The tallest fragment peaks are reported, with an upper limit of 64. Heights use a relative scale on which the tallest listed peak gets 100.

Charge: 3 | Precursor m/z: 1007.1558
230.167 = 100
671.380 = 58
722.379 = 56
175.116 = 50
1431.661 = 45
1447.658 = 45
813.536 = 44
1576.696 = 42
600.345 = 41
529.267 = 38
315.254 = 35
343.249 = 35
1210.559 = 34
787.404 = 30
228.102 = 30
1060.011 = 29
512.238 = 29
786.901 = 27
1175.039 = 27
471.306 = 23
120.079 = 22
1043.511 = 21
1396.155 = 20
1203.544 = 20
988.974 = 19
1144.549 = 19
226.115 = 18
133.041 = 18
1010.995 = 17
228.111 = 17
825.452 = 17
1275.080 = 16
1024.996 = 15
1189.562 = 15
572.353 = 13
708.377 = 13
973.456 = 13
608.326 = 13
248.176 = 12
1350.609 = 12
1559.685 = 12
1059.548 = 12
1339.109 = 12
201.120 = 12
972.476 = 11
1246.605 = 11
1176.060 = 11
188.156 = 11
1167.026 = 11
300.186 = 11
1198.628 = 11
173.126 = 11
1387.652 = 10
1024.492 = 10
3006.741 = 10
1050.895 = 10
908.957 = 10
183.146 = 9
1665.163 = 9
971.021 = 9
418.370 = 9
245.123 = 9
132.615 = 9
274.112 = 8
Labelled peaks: 120.079 Imm-F, 133.041 Imm-C(cam), 175.116 y1, 226.115 internal PQ, 230.167 cleaved tag, 245.123 internal PF, 315.254 a1, 343.249 b1, 471.306 b2, 512.238 y4-NH3, 529.267 y4, 572.353 a3, 600.345 b3, 608.326 b9^2, 671.380 b4, 722.379 b11^2, 786.901 b12^2, 787.404 b12^2 iso1, 825.452 b6, 908.957 b14^2, 972.476 y8, 988.974 b15^2, 1024.492 b16^2, 1024.996 b16^2 iso1, 1043.511 y9, 1059.548 b8, 1060.011 b17^2, 1175.039 y20^2, 1189.562 b19^2, 1198.628 b9-NH3, 1203.544 y10, 1210.559 y21^2, 1275.080 y22^2, 1339.109 y23^2, 1350.609 y11, 1447.658 y12, 1559.685 y13-NH3, 1576.696 y13
Sequence: (tmt)-LQEAPGSFRLDEPFC(cam)AAVC(cam)IPQER
Assignment confidence: confident
Modifications: a TMT 6/10/11-plex tag on the N-terminus, carbamidomethylation on C15 and carbamidomethylation on C19
Calculated monoisotopic mass: 3018.4895 Da
Share of listed intensity explained: 72%
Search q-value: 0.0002
Source protein: von Willebrand factor A domain-containing protein 5B2 (Vwa5b2, Q3UR50)
Species: Mus musculus
Precursor neutral mass: 3018.446 Da
Order not fixed by the main ion series: P5-G6, S7-F8, L10-D11, V18-C19, P21-E23

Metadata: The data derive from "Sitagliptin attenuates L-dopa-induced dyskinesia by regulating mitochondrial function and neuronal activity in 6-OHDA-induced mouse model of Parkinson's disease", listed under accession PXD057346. Taxonomy: Mus musculus. Experimental condition: run type: fraction series; material: striatum; mixed conditions: vehicle + L-dopa and sitagliptin + L-dopa; fraction: fraction 03. Proteins were cut into peptides with trypsin. Data were collected with HCD fragmentation on Orbitrap Exploris 240.